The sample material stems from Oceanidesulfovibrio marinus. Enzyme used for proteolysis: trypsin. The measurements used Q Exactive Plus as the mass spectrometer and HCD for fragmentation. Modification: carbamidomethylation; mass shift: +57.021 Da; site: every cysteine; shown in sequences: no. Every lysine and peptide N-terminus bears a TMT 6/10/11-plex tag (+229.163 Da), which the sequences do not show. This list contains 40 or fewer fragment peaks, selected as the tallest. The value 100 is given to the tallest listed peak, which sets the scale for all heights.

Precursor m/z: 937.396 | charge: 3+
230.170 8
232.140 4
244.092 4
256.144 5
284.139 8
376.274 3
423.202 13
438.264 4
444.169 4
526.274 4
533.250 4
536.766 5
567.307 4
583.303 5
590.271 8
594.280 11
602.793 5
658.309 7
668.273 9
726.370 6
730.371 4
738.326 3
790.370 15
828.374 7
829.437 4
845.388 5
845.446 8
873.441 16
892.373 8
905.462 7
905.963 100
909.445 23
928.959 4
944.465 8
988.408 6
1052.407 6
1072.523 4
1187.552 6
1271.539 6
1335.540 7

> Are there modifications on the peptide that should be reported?
Yes, the peptide carries oxidation on M21.

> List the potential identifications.
- AHEYDVQDQCPWCGGGMGPGM(+15.99)GR (confidence 0.98)

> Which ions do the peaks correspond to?
230.170 whole tag, 232.140 y_2, 423.202 b_5^2, 438.264 b_2, 444.169 internal CPW, 526.274 y_6-64, 533.250 y_5, 536.766 b_7^2, 567.307 b_3, 590.271 y_6, 594.280 b_8^2, 658.309 b_9^2, 668.273 y_13^2, 730.371 b_4, 738.326 b_10^2, 828.374 y_10-64, 892.373 y_10, 944.465 b_6, 988.408 b_14^2, 1052.407 y_11, 1072.523 b_7, 1187.552 b_8, 1271.539 y_13-64, 1335.540 y_13